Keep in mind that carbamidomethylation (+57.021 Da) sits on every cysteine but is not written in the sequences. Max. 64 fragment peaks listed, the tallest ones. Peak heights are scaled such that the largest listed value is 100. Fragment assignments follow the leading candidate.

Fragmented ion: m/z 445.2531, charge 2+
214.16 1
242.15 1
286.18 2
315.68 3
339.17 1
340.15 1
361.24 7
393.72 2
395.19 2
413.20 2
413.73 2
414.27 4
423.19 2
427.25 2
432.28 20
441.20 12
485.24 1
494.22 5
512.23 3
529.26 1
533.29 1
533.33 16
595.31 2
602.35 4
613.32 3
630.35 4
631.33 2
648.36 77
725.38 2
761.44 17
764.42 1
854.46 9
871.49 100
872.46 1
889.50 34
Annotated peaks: {"361.24": "y2 +K(+86.04)K", "432.28": "y3 +A", "533.33": "y4 +T", "648.36": "y5 +D", "761.44": "y6 +L", "242.15": "b2 +QL", "529.26": "b5 +DTA", "414.27": "y3-H2O", "630.35": "y5-H2O", "631.33": "y5-NH3", "315.68": "y5-H2O^2", "339.17": "b3-H2O", "340.15": "b3-NH3", "441.20": "b4-NH3", "512.23": "b5-NH3", "725.38": "b6-H2O", "214.16": "a2", "889.50": "precursor", "286.18": "internal AK(+86.04)"}
Shortlist:
  QLDTAK(+86.04)K: good, 90%
Molecular formula: C38H68N10O14
Monoisotopic mass: 888.4916 Da
Mass error: +0.0 ppm
Explained intensity: 60%
Backbone bonds with an ion: 5 of 6
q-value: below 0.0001
Measured neutral mass: 888.492 Da
Order taken from the database: K6-K7

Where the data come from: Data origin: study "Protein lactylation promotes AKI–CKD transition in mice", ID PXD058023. The biological source of the sample is Mus musculus. Recorded for this sample: material: kidney. The digesting enzyme was trypsin. Mass spectrometer used: timsTOF Pro. Where isotope peaks gave a fragment's charge, it was converted to its singly charged m/z.